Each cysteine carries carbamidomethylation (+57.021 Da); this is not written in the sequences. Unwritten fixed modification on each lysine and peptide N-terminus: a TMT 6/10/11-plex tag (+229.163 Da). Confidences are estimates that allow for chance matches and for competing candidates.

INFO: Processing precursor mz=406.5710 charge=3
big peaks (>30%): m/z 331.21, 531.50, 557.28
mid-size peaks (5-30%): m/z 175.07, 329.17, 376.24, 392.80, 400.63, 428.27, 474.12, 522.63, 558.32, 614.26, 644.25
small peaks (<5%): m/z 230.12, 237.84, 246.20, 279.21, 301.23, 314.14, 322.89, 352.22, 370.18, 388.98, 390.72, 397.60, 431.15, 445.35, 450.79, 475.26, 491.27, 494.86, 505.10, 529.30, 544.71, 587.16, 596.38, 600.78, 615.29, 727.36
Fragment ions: 175.07 -> y1; 331.21 -> y2; 491.27 -> y3; 445.35 -> y7^2; 329.17 -> b1; 428.27 -> b2; 557.28 -> b3; 614.26 -> b4; 727.36 -> b5; 522.63 -> b7^2; 314.14 -> y2-NH3; 474.12 -> y3-NH3; 301.23 -> a1; 529.30 -> a3; 400.63 -> precursor-H2O^3; 475.26 -> y3-NH3 13C; 558.32 -> b3 13C; 615.29 -> b4 13C
Best match: VVEGLCRR
Confidence in the match: very strong
Formula: C48[13C]4H93N16[15N]O14S | Calculated mass: 1216.6913 Da | Precursor mass error: -0.1 ppm | Matched intensity: 62% | Protein match: Elongator complex protein 1 (IKI3, Q06706) | Residues: 1276-1283 | Species: Saccharomyces cerevisiae | Neutral mass: 1216.691 Da | Order not fixed by the main ion series: none

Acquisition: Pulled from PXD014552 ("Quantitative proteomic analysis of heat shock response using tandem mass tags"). Sample: Saccharomyces cerevisiae. Reduction (TCEP), alkylation (iodoacetamide), chloroform-methanol cleanup, trypsin digestion, Sep-Pak desalting, TMT 2-plex labelling, basic-pH C18 fractionation into super-fractions, nano-LC C18 on Orbitrap Fusion/Lumos with CID MS2 ion trap and SPS-HCD MS3 (multinotch). Expect fragment mass errors of up to 0.5 m/z.